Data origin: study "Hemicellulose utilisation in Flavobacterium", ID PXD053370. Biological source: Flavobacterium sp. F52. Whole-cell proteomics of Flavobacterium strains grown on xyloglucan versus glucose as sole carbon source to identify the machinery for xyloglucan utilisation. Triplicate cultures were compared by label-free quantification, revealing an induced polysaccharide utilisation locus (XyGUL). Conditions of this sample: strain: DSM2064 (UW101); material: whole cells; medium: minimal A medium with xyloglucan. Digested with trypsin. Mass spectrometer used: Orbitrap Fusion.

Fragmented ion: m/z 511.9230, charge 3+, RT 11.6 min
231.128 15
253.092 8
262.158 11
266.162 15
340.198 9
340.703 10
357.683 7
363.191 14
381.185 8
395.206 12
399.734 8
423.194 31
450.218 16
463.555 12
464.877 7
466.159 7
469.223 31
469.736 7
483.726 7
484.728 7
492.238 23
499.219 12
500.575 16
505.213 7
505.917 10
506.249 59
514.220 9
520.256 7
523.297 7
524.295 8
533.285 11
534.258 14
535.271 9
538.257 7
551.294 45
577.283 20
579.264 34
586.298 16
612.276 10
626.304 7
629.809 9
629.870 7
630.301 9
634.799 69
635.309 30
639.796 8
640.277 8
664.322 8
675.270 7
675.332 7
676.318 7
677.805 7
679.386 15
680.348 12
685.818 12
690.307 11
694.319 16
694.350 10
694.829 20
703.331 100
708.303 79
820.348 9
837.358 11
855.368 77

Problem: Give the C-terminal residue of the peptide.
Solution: Lysine, symbol K.

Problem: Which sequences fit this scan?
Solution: KHN[Deamidated]GIKFEESSEK (99%)

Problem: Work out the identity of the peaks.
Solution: 253.092 [internal-HN[Deamidated]]; 266.162 [b2+]; 340.198 [b6++]; 363.191 [y3+]; 381.185 [b3+]; 450.218 [y4+]; 469.223 [y12+++]; 469.736 [b8-NH3++]; 483.726 [y8-NH3++]; 492.238 [y8++]; 505.917 [parent-H2O+++]; 506.249 [parent-NH3+++]; 523.297 [a5+]; 533.285 [b5-H2O+]; 534.258 [b5-NH3+]; 551.294 [b5+]; 577.283 [y10++]; 579.264 [y5+]; 586.298 [b10++]; 629.809 [b11++]; 634.799 [y11++]; 679.386 [b6+]; 685.818 [b12-NH3++]; 690.307 [y6-H2O+]; 694.319 [b12++]; 694.829 [y12-NH3++]; 703.331 [y12++]; 708.303 [y6+]; 837.358 [y7-H2O+]; 855.368 [y7+]